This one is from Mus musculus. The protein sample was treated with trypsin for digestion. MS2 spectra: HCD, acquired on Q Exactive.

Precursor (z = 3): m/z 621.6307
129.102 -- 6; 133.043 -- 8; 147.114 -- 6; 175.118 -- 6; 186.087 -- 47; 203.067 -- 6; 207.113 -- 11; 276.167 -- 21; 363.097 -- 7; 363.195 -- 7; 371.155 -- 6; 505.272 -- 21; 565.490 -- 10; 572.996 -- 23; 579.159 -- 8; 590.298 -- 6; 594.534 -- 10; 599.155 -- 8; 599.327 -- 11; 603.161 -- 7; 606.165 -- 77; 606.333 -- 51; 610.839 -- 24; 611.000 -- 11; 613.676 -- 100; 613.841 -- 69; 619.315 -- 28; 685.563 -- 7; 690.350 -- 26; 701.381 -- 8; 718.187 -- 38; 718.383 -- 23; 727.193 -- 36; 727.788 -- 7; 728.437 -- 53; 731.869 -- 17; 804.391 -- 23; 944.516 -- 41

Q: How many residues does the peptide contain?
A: Length: 16 residues.

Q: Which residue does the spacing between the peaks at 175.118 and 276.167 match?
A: With a residue mass of 101.048, threonine (T) matches the gap of 101.049.

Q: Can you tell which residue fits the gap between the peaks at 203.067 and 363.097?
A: The peaks are 160.030 apart, matching cysteine (C) with carbamidomethylation with residue mass 160.031.

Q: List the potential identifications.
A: SDC[Carbamidomethyl]VK[GG]NLQNANAASTR [0.99]

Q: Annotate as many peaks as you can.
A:
mz,ion
175.12,y1
276.17,y2
363.20,y3
505.27,y5
619.32,y6
690.35,y7
804.39,y8
203.07,b2
363.10,b3
133.04,imm(C(cam))

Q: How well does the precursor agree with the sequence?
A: The m/z should be 621.6306 in theory, so the error is +0.1 ppm.

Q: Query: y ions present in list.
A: y1, y2, y3, y5, y6, y7 and y8.

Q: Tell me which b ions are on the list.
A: b2 and b3.

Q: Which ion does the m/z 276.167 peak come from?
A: That peak, m/z 276.167, is y2: the last 2 residues (TR), charge 1+.